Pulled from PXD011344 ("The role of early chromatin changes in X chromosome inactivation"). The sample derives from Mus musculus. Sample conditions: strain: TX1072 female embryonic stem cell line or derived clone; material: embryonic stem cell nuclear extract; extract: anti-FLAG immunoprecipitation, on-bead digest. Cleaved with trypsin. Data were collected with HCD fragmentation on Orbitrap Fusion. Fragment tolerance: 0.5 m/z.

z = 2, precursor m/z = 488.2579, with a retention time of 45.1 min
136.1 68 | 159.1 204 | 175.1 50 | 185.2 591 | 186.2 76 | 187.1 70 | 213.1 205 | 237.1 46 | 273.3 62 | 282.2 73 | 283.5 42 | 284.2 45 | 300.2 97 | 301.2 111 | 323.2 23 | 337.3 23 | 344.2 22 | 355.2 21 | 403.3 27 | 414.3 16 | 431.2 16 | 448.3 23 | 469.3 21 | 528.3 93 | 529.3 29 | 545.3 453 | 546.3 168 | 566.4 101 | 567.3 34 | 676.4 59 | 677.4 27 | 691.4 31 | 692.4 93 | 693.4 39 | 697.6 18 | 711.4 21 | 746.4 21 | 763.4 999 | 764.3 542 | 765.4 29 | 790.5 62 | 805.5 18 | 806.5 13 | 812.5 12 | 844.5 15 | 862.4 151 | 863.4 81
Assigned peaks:
* 175.1 = y1
* 448.3 = y3
* 545.3 = y4
* 273.3 = y4++
* 676.4 = y5
* 763.4 = y6
* 862.4 = y7
* 213.1 = b2
* 300.2 = b3
* 528.3 = b5
* 344.2 = y2-NH3
* 746.4 = y6-NH3
* 844.5 = y7-H2O
* 282.2 = b3-H2O
* 185.2 = a2
* 403.3 = a4
* 159.1 = imm W
* 529.3 = b5 isotope
* 546.3 = y4 isotope
* 677.4 = y5 isotope
* 764.3 = y6 isotope
* 863.4 = y7 isotope
ID: LVSMPSWR
ID confidence: firm
Elemental formula: C44H70N12O11S; Theoretical neutral mass: 974.5008 Da; Precursor mass error: +0.5 ppm; Share of listed intensity explained: 79%; Source protein: Actin cross-linking family 7 (Macf1, A0A571BF93); Position in protein: 97-104; Precursor neutral mass: 974.501 Da; Order taken from the database: S6-W7